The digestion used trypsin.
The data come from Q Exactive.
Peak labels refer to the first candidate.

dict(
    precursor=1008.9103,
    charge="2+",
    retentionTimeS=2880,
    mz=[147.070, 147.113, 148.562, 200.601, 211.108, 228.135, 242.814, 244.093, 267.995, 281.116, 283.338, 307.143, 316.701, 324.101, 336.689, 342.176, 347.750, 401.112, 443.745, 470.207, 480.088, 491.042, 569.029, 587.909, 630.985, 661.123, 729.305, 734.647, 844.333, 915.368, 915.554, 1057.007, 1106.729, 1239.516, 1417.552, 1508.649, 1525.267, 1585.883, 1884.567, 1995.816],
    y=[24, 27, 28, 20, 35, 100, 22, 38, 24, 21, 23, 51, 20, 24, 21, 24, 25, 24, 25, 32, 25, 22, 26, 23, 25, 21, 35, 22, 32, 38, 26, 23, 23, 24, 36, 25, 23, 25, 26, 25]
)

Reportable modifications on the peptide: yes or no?
Yes. What should be reported: carbamidomethylation on C6 and carbamidomethylation on C15.

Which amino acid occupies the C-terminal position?
It is lysine (K).

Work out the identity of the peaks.
y1 147.113
y2 307.143
y3 470.207
y5 729.305
y6 844.333
y7 915.368
y11 1417.552
b2 228.135
b3 342.176
y10-H2O 1239.516
b2-NH3 211.108

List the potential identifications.
VQNEEC(+57.02)QDVADMQYC(+57.02)K - 0.99

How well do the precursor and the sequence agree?
From the calculated m/z, 1008.9084, an error of +1.9 ppm follows.

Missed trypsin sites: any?
Zero missed sites.

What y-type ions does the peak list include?
y1, y2, y3, y5, y6, y7 and y11.

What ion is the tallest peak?
m/z 228.135: b2, the first 2 residues (VQ), charge 1+.